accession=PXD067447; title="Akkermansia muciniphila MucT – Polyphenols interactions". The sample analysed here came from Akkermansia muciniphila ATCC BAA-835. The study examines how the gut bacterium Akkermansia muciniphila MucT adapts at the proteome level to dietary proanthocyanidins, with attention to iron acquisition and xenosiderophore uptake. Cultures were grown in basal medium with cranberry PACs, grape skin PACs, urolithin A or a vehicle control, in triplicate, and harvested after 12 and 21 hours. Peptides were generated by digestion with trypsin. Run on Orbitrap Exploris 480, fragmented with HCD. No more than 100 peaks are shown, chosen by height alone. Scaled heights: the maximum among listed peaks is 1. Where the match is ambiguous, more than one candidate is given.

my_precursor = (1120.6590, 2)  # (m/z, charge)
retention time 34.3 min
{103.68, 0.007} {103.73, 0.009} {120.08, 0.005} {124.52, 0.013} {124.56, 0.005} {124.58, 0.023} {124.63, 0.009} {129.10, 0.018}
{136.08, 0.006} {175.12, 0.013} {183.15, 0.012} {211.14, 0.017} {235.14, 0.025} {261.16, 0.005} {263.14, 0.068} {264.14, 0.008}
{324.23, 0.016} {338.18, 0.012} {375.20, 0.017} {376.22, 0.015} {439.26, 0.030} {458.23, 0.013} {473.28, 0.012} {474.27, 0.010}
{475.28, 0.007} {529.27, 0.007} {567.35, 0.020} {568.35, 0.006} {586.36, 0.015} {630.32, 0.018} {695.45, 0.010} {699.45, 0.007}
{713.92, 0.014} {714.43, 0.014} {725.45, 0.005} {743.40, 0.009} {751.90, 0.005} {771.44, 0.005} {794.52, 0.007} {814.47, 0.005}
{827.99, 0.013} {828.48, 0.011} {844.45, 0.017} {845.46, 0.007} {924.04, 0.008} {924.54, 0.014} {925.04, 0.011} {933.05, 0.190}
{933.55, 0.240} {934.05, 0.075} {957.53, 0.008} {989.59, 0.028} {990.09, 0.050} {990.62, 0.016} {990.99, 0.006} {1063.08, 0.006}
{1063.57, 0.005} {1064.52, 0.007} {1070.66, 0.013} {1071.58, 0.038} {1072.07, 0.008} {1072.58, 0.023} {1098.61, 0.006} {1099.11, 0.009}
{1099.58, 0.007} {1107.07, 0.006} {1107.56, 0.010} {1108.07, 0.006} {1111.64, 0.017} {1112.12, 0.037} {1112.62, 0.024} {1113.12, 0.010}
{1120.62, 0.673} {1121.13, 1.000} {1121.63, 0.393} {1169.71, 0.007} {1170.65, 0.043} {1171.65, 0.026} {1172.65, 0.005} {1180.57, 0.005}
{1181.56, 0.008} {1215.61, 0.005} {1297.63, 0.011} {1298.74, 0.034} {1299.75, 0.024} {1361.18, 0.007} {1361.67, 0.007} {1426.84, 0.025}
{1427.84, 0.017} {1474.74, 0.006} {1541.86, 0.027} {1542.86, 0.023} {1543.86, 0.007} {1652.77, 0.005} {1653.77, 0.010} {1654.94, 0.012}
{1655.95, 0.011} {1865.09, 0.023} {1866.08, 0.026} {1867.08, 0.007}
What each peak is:
ion	m/z
immonium Y	136.08
y1	175.12
int IP-CO	183.15
int IP	211.14
a2	235.14
b2	263.14
b2 isotope	264.14
int IPI	324.23
b3	376.22
int PIID	439.26
y4	458.23
b4	473.28
y5	529.27
int PIIDK	567.35
int PIIDK isotope	568.35
b5	586.36
y6	630.32
b6	699.45
y13++	713.92
y13++ isotope	714.43
y7	743.40
y14++	771.44
b7	814.47
y8	844.45
y8 isotope	845.46
y17-H2O++	924.04
y17-H2O++ isotope	924.54
y17-H2O++ 2nd isotope	925.04
y17++	933.05
y17++ isotope	933.55
y17++ 2nd isotope	934.05
y9	957.53
y18++	989.59
y18++ isotope	990.09
b9	1070.66
y10	1071.58
precursor-H2O++	1111.64
y11	1170.65
y11 isotope	1171.65
y11 2nd isotope	1172.65
y12	1298.74
y12 isotope	1299.75
y13	1426.84
y13 isotope	1427.84
y14	1541.86
y14 isotope	1542.86
y14 2nd isotope	1543.86
y15	1654.94
y15 isotope	1655.95
y17	1865.09
y17 isotope	1866.08
y17 2nd isotope	1867.08
Likeliest peptide: YVIPIIDKKVNLTITAGPER
How sure: 0.99
Modified residues: none
Intensity explained: 35%
Bond coverage: 16 of 19
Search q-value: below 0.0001
Protein: Uncharacterized protein (Amuc_1099, B2UR40)
Species: Akkermansia muciniphila
Residues the ladder does not order: Y1-V2, G17-E19